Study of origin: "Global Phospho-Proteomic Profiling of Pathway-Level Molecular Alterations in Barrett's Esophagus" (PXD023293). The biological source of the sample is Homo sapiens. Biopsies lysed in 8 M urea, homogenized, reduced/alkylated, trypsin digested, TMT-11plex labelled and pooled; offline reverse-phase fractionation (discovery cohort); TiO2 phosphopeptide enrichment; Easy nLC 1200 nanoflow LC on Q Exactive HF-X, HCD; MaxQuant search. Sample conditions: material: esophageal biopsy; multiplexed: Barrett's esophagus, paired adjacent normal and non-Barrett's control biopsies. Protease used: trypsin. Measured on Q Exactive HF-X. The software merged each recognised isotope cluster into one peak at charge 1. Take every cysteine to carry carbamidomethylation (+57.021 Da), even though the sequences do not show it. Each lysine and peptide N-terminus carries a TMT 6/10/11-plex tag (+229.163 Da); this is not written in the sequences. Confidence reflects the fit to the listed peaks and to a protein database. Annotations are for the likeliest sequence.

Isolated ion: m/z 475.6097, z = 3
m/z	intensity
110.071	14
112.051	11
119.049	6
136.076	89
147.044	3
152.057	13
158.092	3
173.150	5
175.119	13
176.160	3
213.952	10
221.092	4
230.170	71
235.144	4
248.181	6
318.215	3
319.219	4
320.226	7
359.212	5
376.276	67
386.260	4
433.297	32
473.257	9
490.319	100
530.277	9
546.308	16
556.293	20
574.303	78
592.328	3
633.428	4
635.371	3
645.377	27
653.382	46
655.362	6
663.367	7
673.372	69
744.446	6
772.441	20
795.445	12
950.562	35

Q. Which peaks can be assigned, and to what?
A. 490.32 [y3+]; 136.08 [imm. Y]; 574.30 [b4+]; 230.17 [whole tag]; 673.37 [b5+]; 376.28 [y1+]; 653.38 [y4+]; 433.30 [y2+]; 645.38 [a5+]; 556.29 [b4-H2O+]; 772.44 [b6+]; 546.31 [a4+]; 473.26 [b3+]; 744.45 [a6+]; 655.36 [b5-H2O+]; 359.21 [b1+]; 221.09 [int(YG)]; 635.37 [y4-H2O+]

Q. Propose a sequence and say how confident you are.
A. EGGTVVYGGK
Assignment confidence: firm, 99%
Other contenders: n/a

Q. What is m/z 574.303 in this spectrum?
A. The identity of the m/z 574.303 peak is b4+: the first 4 residues (EGGT), charge 1+.

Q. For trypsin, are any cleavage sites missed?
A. It has none.